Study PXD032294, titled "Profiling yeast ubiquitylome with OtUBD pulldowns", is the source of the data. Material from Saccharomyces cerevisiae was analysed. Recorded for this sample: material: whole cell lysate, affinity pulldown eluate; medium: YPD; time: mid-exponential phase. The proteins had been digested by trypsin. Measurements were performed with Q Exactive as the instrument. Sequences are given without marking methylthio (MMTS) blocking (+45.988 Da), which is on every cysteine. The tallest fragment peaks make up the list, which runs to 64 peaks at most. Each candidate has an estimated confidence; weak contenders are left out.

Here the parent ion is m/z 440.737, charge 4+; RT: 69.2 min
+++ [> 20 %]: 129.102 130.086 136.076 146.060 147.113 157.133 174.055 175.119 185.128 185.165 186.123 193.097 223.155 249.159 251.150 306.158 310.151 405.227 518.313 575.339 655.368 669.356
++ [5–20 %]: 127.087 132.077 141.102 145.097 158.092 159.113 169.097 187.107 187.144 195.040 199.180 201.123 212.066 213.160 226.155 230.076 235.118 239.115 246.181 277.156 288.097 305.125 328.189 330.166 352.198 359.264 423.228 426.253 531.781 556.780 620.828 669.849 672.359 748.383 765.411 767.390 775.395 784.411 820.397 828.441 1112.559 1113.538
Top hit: ATHLPKDNVEHLVMR
Certainty: 0.99
Other contenders: -
Modifications: none
Molecular formula: C76H126N24O22S
Matched intensity: 29%
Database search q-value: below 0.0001
Protein match: 26S proteasome regulatory subunit RPN9 (RPN9, Q04062)
Measured neutral mass: 1758.919 Da
Fragment matches: 145.097 (a2), 158.092 (y1-NH3), 175.119 (y1), 251.150 (y4-NH3^2), 306.158 (y2), 310.151 (b3), 328.189 (y5^2), 352.198 (internal-THL), 405.227 (y3), 423.228 (b4), 518.313 (y4), 556.780 (y9^2), 620.828 (y10^2), 655.368 (y5), 669.356 (y11^2), 669.849 (b12-NH3^2), 767.390 (y6-NH3), 784.411 (y6), 1112.559 (y9)